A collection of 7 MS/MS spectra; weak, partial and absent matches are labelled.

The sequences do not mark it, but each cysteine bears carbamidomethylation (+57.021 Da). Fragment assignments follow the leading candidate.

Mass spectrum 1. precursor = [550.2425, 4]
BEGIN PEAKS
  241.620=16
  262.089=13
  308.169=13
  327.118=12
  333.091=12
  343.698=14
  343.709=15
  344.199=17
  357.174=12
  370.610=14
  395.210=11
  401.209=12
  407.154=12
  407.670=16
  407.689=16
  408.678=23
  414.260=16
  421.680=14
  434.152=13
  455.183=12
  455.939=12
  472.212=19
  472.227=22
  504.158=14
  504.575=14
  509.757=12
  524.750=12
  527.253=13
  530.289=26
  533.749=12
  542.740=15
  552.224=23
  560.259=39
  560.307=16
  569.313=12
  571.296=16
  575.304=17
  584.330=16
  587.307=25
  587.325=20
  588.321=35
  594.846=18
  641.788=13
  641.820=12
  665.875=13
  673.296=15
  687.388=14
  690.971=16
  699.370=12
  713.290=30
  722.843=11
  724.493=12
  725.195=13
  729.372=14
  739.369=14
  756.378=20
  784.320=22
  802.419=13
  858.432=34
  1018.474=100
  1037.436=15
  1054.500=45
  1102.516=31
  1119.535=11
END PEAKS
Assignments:
1018.474 y9
560.259 y10^2
858.432 y8
713.290 y12-NH3^2
530.289 y4
587.307 y5
756.378 b9
584.330 b7
343.698 y6^2
641.788 y11^2
401.209 y7^2
Peptide: GAVKGGNDGCYTCGDVGHFAR 90%
Formula: C90H136N30O31S2 | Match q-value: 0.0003

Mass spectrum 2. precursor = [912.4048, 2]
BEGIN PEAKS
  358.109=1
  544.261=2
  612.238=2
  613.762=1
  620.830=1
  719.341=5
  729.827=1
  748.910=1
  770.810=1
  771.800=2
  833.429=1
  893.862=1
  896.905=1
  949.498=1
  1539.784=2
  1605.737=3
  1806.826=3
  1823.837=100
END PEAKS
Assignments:
719.341 y6
612.238 b5
Peptide: AFYDDYTTKSDNQQK 60%; something unlisted 40%

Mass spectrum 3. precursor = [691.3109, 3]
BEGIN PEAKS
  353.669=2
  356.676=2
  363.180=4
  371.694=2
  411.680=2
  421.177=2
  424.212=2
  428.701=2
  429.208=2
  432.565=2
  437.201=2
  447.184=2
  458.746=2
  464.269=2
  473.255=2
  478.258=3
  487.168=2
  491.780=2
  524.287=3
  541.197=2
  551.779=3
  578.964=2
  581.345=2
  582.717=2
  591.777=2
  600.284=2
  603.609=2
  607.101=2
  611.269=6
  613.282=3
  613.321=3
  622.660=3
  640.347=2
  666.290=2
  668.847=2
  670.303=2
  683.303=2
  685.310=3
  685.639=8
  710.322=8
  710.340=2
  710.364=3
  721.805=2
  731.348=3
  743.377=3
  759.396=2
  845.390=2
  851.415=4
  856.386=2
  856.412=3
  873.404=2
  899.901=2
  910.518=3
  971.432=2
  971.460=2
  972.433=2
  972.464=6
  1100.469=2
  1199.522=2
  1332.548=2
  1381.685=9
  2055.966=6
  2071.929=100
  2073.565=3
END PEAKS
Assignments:
2071.929 precursor
710.322 b6
685.639 precursor-NH3^3
972.464 b8
611.269 b5
613.321 y5
685.310 precursor-H2O^3
731.348 y12^2
873.404 b7
1100.469 y9
437.201 b7^2
666.290 b11^2
428.701 y7^2
972.433 y8 13C
971.432 y8
600.284 y10^2
1199.522 y10
721.805 b12-NH3^2
856.386 y7
Peptide: SHRDDVYVEDDQHDSVR 90%
Formula: C84H126N28O34 | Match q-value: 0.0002

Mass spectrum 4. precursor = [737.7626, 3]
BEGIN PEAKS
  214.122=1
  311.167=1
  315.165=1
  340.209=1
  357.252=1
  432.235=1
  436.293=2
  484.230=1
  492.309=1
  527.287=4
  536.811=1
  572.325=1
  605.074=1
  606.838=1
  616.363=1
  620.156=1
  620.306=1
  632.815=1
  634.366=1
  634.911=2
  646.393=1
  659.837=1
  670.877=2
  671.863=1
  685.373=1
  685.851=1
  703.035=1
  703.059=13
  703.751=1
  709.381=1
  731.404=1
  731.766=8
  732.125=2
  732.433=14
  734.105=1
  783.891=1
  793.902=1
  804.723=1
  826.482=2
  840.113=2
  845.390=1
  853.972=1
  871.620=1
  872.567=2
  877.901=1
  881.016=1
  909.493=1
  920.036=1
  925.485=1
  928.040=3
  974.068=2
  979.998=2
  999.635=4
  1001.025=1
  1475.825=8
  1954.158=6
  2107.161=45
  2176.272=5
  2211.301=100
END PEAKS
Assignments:
2211.301 precursor
731.766 precursor-H2O^3
1954.158 y19
999.635 y9
928.040 y18^2
634.911 y12^2
974.068 b19-NH3^2
436.293 y8^2
670.877 b13^2
606.838 b12^2
925.485 b9-H2O
315.165 b6^2
Peptide: EKVNGTTVNVGIQPSKVVITK 90%
Formula: C97H171N27O31 | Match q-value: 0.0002

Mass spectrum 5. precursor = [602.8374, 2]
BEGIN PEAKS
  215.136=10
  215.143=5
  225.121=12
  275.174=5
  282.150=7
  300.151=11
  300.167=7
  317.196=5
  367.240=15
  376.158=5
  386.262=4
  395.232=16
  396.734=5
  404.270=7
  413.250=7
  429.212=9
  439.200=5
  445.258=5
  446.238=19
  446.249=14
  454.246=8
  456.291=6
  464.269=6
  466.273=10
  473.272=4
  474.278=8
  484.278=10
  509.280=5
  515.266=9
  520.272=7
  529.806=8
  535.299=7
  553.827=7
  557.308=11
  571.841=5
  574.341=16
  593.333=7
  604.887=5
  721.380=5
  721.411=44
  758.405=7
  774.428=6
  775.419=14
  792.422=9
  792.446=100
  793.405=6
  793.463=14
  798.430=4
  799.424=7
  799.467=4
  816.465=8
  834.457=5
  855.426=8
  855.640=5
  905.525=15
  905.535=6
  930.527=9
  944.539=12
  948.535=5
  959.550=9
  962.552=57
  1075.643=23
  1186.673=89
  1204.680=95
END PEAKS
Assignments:
792.446 y7
1204.680 precursor
962.552 y9
721.411 y6
1075.643 y10
446.238 y4
574.341 y5
395.232 b4-H2O
905.525 y8
775.419 y7-NH3
225.121 b2-H2O
300.151 b3
557.308 y5-NH3
466.273 b5-H2O
215.136 a2
484.278 b5
429.212 y4-NH3
930.527 b9
529.806 y10-NH3^2
816.465 b8
413.250 b4
282.150 b3-H2O
799.424 b8-NH3
275.174 y2
473.272 y9-NH3^2
Peptide: ELGLAFKGNQK 99%
Formula: C54H89N15O16 | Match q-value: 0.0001

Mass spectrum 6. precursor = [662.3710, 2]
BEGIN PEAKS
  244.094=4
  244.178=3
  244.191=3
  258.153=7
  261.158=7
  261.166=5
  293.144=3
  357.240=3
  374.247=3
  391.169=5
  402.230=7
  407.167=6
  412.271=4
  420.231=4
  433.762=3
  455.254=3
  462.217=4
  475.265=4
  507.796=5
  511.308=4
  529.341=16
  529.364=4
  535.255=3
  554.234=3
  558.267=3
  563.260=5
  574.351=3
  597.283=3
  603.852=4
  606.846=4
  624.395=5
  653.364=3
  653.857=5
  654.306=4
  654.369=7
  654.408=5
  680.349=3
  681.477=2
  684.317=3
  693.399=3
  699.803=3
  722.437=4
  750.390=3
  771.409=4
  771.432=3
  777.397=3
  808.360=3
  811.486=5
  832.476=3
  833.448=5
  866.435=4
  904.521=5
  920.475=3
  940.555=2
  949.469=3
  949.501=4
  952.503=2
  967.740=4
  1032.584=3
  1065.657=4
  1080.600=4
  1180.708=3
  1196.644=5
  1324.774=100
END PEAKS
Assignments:
529.341 y5
653.857 precursor-NH3^2
904.521 y8
507.796 y9-H2O^2
866.435 b7
1080.600 b9
420.231 b3
949.501 b8-H2O
1032.584 y9
777.397 b6-H2O
653.364 precursor-H2O^2
535.255 b4
Peptide: KYQDFIATLPK 90%
Formula: C63H98N14O17 | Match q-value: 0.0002

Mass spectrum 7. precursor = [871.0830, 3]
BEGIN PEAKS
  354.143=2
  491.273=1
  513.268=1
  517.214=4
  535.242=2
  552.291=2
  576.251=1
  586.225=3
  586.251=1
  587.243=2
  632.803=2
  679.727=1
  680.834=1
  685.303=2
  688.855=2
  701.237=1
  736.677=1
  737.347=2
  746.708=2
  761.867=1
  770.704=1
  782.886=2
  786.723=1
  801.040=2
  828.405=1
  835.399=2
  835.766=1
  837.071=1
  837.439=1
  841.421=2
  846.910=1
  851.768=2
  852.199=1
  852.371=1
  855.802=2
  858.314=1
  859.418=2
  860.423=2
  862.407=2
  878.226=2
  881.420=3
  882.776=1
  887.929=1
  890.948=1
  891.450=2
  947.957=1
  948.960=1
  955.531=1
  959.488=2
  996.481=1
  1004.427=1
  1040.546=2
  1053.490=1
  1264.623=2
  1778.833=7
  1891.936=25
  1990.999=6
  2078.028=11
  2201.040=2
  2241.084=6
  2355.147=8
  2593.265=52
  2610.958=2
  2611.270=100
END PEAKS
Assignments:
2611.270 precursor
1891.936 y16
2078.028 y18
2355.147 y20
1778.833 y15
2241.084 y19
1990.999 y17
517.214 b4-NH3
881.420 y15-NH3^2
688.855 y11^2
354.143 b3-NH3
737.347 y12-H2O^2
552.291 y9^2
862.407 y7
828.405 y21^3
Peptide: QQNYSVLSEADICKLQEDDISR 90%
Formula: C108H175N31O42S | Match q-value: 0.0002

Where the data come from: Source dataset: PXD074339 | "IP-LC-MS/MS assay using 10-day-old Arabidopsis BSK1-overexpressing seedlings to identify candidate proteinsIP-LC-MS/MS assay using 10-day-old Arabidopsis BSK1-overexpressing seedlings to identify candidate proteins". Origin (species): Arabidopsis thaliana. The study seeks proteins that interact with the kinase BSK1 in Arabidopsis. Experimental condition: material: seedlings; time: 10 days; extract: anti-GFP immunoprecipitation. Protein cleavage by trypsin. Mass spectrometer: timsTOF Pro. Fragmentation method: CID.